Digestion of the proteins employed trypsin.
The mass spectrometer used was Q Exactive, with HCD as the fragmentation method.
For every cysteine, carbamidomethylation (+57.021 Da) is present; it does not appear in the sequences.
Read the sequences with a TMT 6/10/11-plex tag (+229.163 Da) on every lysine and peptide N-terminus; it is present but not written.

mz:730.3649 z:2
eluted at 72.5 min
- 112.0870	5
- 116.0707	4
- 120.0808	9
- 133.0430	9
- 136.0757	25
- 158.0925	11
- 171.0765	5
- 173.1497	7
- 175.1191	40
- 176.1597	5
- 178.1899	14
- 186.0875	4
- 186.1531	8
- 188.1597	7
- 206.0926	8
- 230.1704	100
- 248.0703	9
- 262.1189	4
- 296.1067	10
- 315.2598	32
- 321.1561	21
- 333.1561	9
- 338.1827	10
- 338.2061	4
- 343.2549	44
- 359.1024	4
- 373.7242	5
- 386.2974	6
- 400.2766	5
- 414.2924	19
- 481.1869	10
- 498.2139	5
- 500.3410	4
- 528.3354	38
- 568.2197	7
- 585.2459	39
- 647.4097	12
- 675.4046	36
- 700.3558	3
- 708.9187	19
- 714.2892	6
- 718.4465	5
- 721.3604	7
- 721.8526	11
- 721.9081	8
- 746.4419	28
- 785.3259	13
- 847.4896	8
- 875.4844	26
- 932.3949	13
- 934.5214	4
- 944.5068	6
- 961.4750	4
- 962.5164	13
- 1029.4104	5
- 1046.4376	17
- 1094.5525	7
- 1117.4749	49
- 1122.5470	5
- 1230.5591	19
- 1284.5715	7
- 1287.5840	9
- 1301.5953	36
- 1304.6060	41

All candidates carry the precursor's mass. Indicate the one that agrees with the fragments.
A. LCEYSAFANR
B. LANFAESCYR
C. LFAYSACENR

Which one? B, LANFAESCYR.

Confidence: very high, 99%
Peaks accounted for: imm(R-NH3) at 112.09; imm(F) at 120.08; imm(C(cam)) at 133.04; imm(Y) at 136.08; y1-NH3 at 158.09; y1 at 175.12; int(AN) at 186.09; whole tag at 230.17; int(SC) at 248.07; int(NF) at 262.12; a1 at 315.26; y2-NH3 at 321.16; int(ANF) at 333.16; y2 at 338.18; b1 at 343.25; a2 at 386.30; b2 at 414.29; y3-NH3 at 481.19; y3 at 498.21; a3 at 500.34; b3 at 528.34; y4-NH3 at 568.22; y4 at 585.25; a4 at 647.41; b4 at 675.40; y5 at 714.29; a5 at 718.45; prec-H2O^2 at 721.36; prec-NH3^2 at 721.85; b5 at 746.44; y6 at 785.33; a6 at 847.49; b6 at 875.48; y7 at 932.39; a7 at 934.52; b7-H2O at 944.51; b7 at 962.52; y8-NH3 at 1029.41; y8 at 1046.44; a8 at 1094.55; y9 at 1117.47; b8 at 1122.55